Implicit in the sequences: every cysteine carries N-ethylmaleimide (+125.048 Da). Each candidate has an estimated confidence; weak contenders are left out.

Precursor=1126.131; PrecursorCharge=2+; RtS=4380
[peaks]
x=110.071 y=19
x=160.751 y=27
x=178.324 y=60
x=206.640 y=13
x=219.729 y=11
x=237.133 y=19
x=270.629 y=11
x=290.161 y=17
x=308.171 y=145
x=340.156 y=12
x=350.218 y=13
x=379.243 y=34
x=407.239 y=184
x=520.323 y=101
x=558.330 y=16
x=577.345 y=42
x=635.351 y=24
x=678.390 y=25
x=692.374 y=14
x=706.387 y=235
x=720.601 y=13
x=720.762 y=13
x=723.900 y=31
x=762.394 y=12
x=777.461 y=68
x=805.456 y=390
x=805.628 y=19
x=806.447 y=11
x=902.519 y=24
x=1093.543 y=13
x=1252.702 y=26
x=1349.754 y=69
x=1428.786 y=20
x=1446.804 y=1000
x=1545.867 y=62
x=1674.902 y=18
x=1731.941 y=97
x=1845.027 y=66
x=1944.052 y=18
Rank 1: AVHVIGEVPPPAGLGLGEGVGGIR
Chance of being right: 90%
Elemental formula: C101H167N29O29
Monoisotopic mass: 2250.2485 Da
Matched intensity: 91%
Source protein: Phosphatidate cytidylyltransferase, mitochondrial (FGENESH: predicted gene_15.221, A0A0K3CN70)
Position in protein: 359-382
Organism: Rhodotorula toruloides
Precursor neutral mass: 2250.247 Da
Ions assigned: 110.07 -> imm. H, 237.13 -> internal-VH, 290.16 -> b3-18, 308.17 -> b3, 350.22 -> internal-HVI, 379.24 -> a4, 407.24 -> b4, 520.32 -> b5, 558.33 -> y6, 577.35 -> b6, 678.39 -> a7, 706.39 -> b7, 723.90 -> y16^2+, 777.46 -> a8, 805.46 -> b8, 902.52 -> b9, 1252.70 -> y14, 1349.75 -> y15, 1428.79 -> y16-18, 1446.80 -> y16, 1545.87 -> y17, 1674.90 -> y18, 1731.94 -> y19, 1845.03 -> y20

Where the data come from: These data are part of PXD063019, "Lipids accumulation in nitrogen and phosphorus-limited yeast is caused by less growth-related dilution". Species listed for the study: Yarrowia lipolytica and Rhodotorula toruloides. Recorded for this sample: strain: IFO0880; material: cells; method: label-free data-dependent acquisition, Orbitrap Fusion Lumos. The proteins underwent trypsin digestion. Dissociation method: HCD.